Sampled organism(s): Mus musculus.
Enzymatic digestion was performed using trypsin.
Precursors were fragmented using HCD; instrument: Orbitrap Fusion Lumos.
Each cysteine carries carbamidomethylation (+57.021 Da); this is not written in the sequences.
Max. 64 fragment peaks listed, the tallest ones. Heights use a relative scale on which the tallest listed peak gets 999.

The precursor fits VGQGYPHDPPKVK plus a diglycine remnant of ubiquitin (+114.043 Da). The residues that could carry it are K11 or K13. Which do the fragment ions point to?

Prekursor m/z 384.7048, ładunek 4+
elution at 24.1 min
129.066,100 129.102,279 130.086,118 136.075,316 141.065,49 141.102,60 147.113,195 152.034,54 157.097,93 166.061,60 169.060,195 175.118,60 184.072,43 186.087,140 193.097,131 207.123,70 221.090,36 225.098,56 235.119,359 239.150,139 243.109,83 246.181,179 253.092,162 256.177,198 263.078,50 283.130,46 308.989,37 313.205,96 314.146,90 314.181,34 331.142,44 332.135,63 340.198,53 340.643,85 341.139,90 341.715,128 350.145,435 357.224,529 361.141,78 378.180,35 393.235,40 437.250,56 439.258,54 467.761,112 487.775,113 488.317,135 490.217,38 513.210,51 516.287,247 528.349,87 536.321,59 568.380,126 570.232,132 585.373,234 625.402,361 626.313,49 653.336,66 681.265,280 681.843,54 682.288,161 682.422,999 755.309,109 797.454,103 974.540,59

Position of the modification: K11. Written out: VGQGYPHDPPK[GG]VK. With the modification on K11 there is a fit to y1 at 147.113 and y2 at 246.181; with it on K13 there is not.

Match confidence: 0.99
Matched peaks: y1 147.113; y2 246.181; y3 488.317; y4 585.373; y5 682.422; y5 2+ 341.715; y6 797.454; y7 2+ 467.761; y8 2+ 516.287; b2 157.097; y1-NH3 130.086; y11-NH3 2+ 681.843; a2 129.102; internal-GQG 243.109; internal-PHD 350.145; internal-PPK[GG] 437.250; internal-YPHD 513.210; internal-PPK[GG]V 536.321; immonium Y 136.075